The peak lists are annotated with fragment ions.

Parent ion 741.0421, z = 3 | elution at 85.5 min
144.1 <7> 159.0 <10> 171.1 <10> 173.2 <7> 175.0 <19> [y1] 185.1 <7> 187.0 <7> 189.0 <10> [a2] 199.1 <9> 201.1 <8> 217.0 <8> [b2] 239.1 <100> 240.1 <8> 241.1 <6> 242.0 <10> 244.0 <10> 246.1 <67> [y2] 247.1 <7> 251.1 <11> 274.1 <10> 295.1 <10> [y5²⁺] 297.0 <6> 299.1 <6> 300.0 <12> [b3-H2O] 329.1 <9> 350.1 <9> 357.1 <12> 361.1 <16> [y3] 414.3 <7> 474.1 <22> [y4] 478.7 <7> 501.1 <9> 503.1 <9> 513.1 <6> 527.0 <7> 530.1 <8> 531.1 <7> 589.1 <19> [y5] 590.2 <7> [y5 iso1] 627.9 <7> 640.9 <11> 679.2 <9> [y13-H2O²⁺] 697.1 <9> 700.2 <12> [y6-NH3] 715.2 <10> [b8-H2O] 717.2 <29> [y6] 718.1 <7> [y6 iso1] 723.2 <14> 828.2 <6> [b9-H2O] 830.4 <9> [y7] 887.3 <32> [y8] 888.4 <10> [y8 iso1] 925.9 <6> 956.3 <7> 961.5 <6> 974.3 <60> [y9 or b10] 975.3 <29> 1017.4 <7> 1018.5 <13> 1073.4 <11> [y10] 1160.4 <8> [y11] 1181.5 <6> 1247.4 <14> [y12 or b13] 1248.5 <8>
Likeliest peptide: DTTGTGLSLQSSVSGIQDIDAR
Conf.: confident, 99%
Formula: C90H153N27O38
Bond coverage: 11 of 21
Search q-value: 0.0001
Protein match: Uncharacterized protein ORF127 (ORF127, F1D1F0)
Order not fixed by the main ion series: D1-T2, T3-S11, V13-S14

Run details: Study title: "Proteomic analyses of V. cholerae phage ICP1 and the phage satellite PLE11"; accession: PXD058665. Species listed for the study: Vibrio cholerae O1 biovar El Tor str. N16961 and Vibrio phage ICP1_2006_E. Digestion was done with trypsin. The measurements used Orbitrap Fusion Lumos as the mass spectrometer and HCD for fragmentation. The fragment scans are low resolution (about ±0.5 m/z).